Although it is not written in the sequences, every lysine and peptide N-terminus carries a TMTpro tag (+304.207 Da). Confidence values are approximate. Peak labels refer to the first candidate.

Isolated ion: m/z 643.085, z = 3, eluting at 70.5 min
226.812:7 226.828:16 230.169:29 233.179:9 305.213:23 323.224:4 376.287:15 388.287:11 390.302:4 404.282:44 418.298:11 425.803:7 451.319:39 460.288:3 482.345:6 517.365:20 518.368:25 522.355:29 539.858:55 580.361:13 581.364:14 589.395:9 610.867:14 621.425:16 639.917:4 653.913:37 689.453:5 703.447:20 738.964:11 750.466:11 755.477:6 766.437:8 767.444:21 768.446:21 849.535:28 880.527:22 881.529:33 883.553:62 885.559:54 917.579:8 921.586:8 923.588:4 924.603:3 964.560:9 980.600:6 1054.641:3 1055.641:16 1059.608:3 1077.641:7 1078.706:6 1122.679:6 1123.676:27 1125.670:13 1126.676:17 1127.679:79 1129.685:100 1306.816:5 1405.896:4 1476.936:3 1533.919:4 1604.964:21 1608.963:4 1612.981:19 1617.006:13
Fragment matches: y1 (451.319) | y2 (522.355) | y3 (621.425) | y4 (750.466) | y5 (849.535) | y6 (964.560) | y7 (1077.641) | y8^2 (755.477) | b1 (418.298) | b2^2 (425.803) | b3^2 (482.345) | b4 (1078.706) | b4^2 (539.858) | b5^2 (589.395) | b6 (1306.816) | b6^2 (653.913) | b7 (1405.896) | b7^2 (703.447) | b8 (1476.936) | b8^2 (738.964) | a1 (390.302) | whole tag (305.213)
Likeliest peptide: LKLDVEVAK - high, 99%
Mods: only the fixed ones | Formula: C70[13C]21H158N14[15N]6O23 | Theoretical neutral mass: 1926.2335 Da | Intensity explained: 30% | Cleavages seen: 8 of 8 | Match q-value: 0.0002 | From protein: Ribosome-binding ATPase YchF (ychF, Q6MJR2) | Position in protein: 159-167 | Protein's organism: Bdellovibrio bacteriovorus | Residues whose order the peaks leave open: none

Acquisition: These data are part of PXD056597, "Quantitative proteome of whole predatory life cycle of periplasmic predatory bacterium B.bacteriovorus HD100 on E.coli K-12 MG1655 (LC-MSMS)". Sampled organism(s): Bdellovibrio bacteriovorus HD100. Conditions of this sample: strain: HD100 and K-12 MG1655; material: cell pellet; genotype: wild type; medium: Ca/HEPES buffer. Digestion of the proteins employed trypsin. Mass spectrometer used: Orbitrap Fusion Lumos.